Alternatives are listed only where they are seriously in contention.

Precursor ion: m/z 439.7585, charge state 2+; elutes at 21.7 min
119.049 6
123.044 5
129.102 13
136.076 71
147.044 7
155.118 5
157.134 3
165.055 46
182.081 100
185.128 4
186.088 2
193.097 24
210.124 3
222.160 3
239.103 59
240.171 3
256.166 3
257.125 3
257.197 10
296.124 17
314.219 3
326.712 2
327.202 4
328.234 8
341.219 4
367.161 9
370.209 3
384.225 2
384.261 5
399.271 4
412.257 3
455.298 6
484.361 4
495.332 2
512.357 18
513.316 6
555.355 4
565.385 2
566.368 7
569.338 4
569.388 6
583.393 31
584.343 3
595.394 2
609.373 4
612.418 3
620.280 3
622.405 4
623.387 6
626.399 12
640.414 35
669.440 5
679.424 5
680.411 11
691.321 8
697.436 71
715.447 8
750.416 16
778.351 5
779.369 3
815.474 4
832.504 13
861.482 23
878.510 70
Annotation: 182.081 y1; 239.103 y2; 296.124 y3; 367.161 y4; 750.416 y8; 257.197 b2; 328.234 b3; 512.357 b5; 583.393 b6; 640.414 b7; 697.436 b8; 240.171 b2-NH3; 495.332 b5-NH3; 565.385 b6-H2O; 566.368 b6-NH3; 622.405 b7-H2O; 623.387 b7-NH3; 679.424 b8-H2O; 680.411 b8-NH3; 484.361 a5; 612.418 a7; 669.440 a8; 878.510 parent; 157.134 AL-CO internal; 185.128 AL internal; 186.088 AGG internal; 256.166 ALA internal; 257.125 AAGG internal; 327.202 ALAA internal; 384.261 KALA internal; 136.076 imm(Y)
Likeliest peptide: KKALAAGGY
Assignment confidence: secure, 99%
Chemical formula: C40H67N11O11 | Explained intensity: 70% | Bond coverage: 7 of 8 | From protein: Histone H1.5 (H1-5, P16401) | Protein positions: 66-74 | Taxon: Homo sapiens | Observed mass: 877.502 Da

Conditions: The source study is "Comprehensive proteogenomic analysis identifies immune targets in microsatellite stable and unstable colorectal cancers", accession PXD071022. The sample was taken from Homo sapiens. Conditions of this sample: material: primary tumor tissue (colon); clinical group: colorectal adenocarcinoma; extract: HLA class I peptides (W6/32 immunoprecipitation). Digestion: none; peptides measured without protease treatment. Recorded on Orbitrap Ascend.